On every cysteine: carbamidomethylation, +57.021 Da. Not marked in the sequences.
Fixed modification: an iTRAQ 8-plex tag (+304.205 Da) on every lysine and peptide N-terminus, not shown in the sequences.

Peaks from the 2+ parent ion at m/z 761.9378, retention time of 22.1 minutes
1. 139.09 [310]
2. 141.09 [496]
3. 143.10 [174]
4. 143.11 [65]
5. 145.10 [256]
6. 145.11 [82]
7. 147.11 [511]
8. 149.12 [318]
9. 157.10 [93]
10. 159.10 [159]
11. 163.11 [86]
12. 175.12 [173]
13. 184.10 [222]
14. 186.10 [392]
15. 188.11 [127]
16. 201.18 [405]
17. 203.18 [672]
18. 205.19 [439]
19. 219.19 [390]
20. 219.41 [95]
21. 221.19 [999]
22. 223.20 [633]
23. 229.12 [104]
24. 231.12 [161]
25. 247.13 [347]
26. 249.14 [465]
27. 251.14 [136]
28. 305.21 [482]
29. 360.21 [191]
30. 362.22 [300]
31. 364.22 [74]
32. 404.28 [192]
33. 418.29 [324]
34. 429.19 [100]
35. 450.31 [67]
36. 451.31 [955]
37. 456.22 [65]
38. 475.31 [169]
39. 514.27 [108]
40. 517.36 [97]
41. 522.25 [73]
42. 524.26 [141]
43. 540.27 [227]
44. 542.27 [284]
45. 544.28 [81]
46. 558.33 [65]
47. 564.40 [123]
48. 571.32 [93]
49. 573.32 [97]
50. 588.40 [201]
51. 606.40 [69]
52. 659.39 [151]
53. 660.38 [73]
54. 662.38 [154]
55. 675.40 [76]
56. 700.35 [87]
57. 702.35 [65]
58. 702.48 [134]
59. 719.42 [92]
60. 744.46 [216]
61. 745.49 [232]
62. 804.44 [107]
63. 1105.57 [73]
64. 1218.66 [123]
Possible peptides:
- IVSN(deam)ESHK (prob. 0.60)
- another sequence or form (prob. 0.40)
Neutral mass: 1521.861 Da
Peaks accounted for: {"451.31": "y1", "675.40": "y3", "804.44": "y4", "1105.57": "y7", "418.29": "b1", "517.36": "b2", "719.42": "b4", "544.28": "y7-H2O^2"}

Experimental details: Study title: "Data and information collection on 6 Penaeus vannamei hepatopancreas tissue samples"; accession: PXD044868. The sample derives from Penaeus vannamei. Conditions of this sample: material: hepatopancreas; treatment: white spot syndrome virus infection; time: 12 h post infection. Cleaved with trypsin. Instrument used: Q Exactive HF.